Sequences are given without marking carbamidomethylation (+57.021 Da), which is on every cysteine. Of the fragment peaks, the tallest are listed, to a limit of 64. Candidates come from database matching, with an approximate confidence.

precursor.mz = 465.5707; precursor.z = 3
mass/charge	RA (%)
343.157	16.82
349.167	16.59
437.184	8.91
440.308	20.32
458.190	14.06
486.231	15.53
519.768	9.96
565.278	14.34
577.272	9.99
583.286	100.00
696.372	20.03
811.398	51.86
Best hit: GALDGGLDIPHSDK
Confidence: 99%
Could also be: none in contention
PTMs: none | Formula: C59H95N17O22 | Monoisotopic mass: 1393.6838 Da | Error: +4.7 ppm | Bond coverage: 7 of 13 | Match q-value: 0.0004 | Observed mass: 1393.690 Da
Identified fragments: {"y3": 349.167, "y4": 486.231, "y10 2+": 519.768, "y5-H2O": 565.278, "y11 2+": 577.272, "y5": 583.286, "y6": 696.372, "y7": 811.398}

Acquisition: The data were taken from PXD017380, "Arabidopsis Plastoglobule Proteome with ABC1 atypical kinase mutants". The sample derives from Arabidopsis thaliana. Sample details: strain: Col-0; time: 2.5 weeks growth; medium: soil, 16 hour photoperiod. Enzyme used for proteolysis: trypsin. Source instrument: Q Exactive.